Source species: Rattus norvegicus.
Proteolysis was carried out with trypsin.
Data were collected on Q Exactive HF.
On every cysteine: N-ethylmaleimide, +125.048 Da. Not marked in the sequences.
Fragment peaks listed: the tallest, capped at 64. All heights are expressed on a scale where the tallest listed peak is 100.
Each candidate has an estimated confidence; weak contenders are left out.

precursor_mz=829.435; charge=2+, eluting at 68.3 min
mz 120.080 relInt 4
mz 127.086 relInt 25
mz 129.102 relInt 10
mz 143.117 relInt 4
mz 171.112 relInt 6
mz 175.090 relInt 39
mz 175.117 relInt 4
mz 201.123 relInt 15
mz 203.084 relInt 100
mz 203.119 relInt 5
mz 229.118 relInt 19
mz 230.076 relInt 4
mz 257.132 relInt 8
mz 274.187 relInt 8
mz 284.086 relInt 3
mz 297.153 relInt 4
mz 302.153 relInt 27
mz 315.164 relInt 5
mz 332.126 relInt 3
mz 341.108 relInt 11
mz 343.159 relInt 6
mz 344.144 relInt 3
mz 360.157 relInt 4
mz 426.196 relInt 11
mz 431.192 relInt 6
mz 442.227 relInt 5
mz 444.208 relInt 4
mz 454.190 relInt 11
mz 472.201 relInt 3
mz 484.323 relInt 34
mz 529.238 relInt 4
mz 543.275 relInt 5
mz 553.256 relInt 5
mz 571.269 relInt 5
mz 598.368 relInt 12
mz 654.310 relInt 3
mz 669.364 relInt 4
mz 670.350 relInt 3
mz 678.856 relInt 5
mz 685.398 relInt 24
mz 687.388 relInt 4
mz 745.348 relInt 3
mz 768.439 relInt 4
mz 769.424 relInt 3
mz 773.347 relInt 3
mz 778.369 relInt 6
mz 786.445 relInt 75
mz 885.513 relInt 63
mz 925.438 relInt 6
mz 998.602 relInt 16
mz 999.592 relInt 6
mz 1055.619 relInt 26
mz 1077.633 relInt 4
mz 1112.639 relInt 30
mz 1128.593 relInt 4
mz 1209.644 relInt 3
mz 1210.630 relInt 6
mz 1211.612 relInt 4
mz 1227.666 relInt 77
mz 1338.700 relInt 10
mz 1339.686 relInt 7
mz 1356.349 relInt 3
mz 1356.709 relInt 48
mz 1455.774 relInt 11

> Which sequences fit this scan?
AMVEN(deam)GGLVTSNPLRV [secure, 99%]

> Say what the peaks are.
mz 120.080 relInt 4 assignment ?
mz 127.086 relInt 25 assignment ?
mz 129.102 relInt 10 assignment ?
mz 143.117 relInt 4 assignment internal GL-CO
mz 171.112 relInt 6 assignment internal GL
mz 175.090 relInt 39 assignment a2
mz 175.117 relInt 4 assignment ?
mz 201.123 relInt 15 assignment internal VT
mz 203.084 relInt 100 assignment b2
mz 203.119 relInt 5 assignment ?
mz 229.118 relInt 19 assignment internal VE
mz 230.076 relInt 4 assignment internal N(deam)GG
mz 257.132 relInt 8 assignment ?
mz 274.187 relInt 8 assignment y2
mz 284.086 relInt 3 assignment ?
mz 297.153 relInt 4 assignment ?
mz 302.153 relInt 27 assignment b3
mz 315.164 relInt 5 assignment ?
mz 332.126 relInt 3 assignment ?
mz 341.108 relInt 11 assignment ?
mz 343.159 relInt 6 assignment internal N(deam)GGL
mz 344.144 relInt 3 assignment internal VEN(deam)
mz 360.157 relInt 4 assignment internal MVE
mz 426.196 relInt 11 assignment ?
mz 431.192 relInt 6 assignment b4
mz 442.227 relInt 5 assignment ?
mz 444.208 relInt 4 assignment ?
mz 454.190 relInt 11 assignment ?
mz 472.201 relInt 3 assignment ?
mz 484.323 relInt 34 assignment y4
mz 529.238 relInt 4 assignment ?
mz 543.275 relInt 5 assignment ?
mz 553.256 relInt 5 assignment ?
mz 571.269 relInt 5 assignment ?
mz 598.368 relInt 12 assignment y5
mz 654.310 relInt 3 assignment ?
mz 669.364 relInt 4 assignment ?
mz 670.350 relInt 3 assignment y13-NH3^2
mz 678.856 relInt 5 assignment y13^2
mz 685.398 relInt 24 assignment y6
mz 687.388 relInt 4 assignment ?
mz 745.348 relInt 3 assignment a8
mz 768.439 relInt 4 assignment y7-H2O
mz 769.424 relInt 3 assignment y7-NH3
mz 773.347 relInt 3 assignment b8
mz 778.369 relInt 6 assignment ?
mz 786.445 relInt 75 assignment y7
mz 885.513 relInt 63 assignment y8
mz 925.438 relInt 6 assignment ?
mz 998.602 relInt 16 assignment y9
mz 999.592 relInt 6 assignment ?
mz 1055.619 relInt 26 assignment y10
mz 1077.633 relInt 4 assignment ?
mz 1112.639 relInt 30 assignment y11
mz 1128.593 relInt 4 assignment ?
mz 1209.644 relInt 3 assignment y12-H2O
mz 1210.630 relInt 6 assignment y12-NH3
mz 1211.612 relInt 4 assignment ?
mz 1227.666 relInt 77 assignment y12
mz 1338.700 relInt 10 assignment y13-H2O
mz 1339.686 relInt 7 assignment y13-NH3
mz 1356.349 relInt 3 assignment ?
mz 1356.709 relInt 48 assignment y13
mz 1455.774 relInt 11 assignment y14